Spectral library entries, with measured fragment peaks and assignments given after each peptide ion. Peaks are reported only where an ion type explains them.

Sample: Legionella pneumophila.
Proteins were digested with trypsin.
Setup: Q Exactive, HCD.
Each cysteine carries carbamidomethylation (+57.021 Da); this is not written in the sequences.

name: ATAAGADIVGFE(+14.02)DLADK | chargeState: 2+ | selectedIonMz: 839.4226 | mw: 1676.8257
Ion m/z, int, ion
120.081, 377, immonium F
129.102, 179, y1-H2O
147.113, 148, y1
155.082, 304, b2-H2O
173.092, 201, b2
200.103, 149, int(AAG)
226.119, 952, b3-H2O
244.129, 240, b3
262.139, 135, y2
287.171, 147, a4
315.130, 171, int(AGAD)
315.166, 165, b4
333.177, 169, y3
354.177, 258, b5-H2O
357.177, 127, int(GADI)
372.188, 139, b5
425.214, 165, b6-H2O
446.260, 199, y4
558.253, 259, b7
561.288, 189, y5
653.325, 122, b8-H2O
704.346, 172, y6
851.415, 169, y7
908.436, 999, y8
1007.505, 818, y9
1120.588, 181, y10
1235.617, 344, y11
1306.651, 133, y12
1363.674, 470, y13
1434.712, 118, y14
Chance of being right: 0.90

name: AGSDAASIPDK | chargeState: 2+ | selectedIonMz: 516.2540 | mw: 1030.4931
Ion m/z, int, ion
101.071, 93, a2
129.066, 196, b2
129.102, 368, y1-H2O
130.086, 62, y1-NH3
143.081, 47, int(AA)
147.113, 194, y1
159.076, 76, int(AS)
187.071, 47, int(DA)
203.066, 105, int(SD)
213.087, 46, int(PD)
216.098, 62, b3
244.129, 83, y2-H2O
256.093, 59, int(SDA-H2O)
262.140, 90, y2
274.103, 50, int(SDA)
313.114, 135, b4-H2O
331.125, 98, b4
341.182, 70, y3-H2O
359.192, 999, y3
384.151, 80, b5-H2O
402.161, 59, b5
472.276, 101, y4
559.309, 194, y5
630.346, 330, y6
701.383, 244, y7
816.410, 126, y8
903.442, 58, y9
960.461, 52, y10
Chance of being right: 0.99